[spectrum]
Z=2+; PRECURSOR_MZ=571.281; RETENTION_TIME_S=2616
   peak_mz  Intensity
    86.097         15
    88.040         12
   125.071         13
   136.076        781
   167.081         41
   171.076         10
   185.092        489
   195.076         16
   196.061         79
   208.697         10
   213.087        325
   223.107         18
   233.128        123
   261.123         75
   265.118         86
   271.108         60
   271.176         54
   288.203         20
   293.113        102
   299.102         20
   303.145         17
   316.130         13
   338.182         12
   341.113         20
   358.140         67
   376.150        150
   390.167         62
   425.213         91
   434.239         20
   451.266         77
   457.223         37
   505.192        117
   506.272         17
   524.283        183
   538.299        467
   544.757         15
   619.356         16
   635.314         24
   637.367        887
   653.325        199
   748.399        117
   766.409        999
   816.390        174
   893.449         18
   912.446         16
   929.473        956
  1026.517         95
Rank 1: DPYEVSYRI - 99%
Modifications: none
Chemical formula: C52H76N12O17
Neutral mass: 1140.547 Da
Order not fixed by the main ion series: R8-I9
Identified fragments: 86.097: imm(L/I); 88.040: a1; 136.076: imm(Y); 185.092: a2; 195.076: b2-H2O; 213.087: b2; 233.128: int(PY-CO); 261.123: int(PY); 265.118: int(YE-CO); 271.176: y2-NH3; 288.203: y2; 293.113: int(YE); 358.140: b3-H2O; 376.150: b3; 390.167: int(PYE); 434.239: y3-NH3; 451.266: y3; 505.192: b4; 506.272: int(VSYR); 538.299: y4; 619.356: y5-H2O; 637.367: y5; 748.399: y6-H2O; 766.409: y6; 912.446: y7-NH3; 929.473: y7; 1026.517: y8

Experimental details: Taxon: Homo sapiens. The sample: material: ovarian tumor tissue; clinical group: high-grade serous ovarian carcinoma; extract: MHC class I immunoprecipitated peptides (W6/32). Prep note: protease digestion skipped. MS instrument: Q Exactive HF.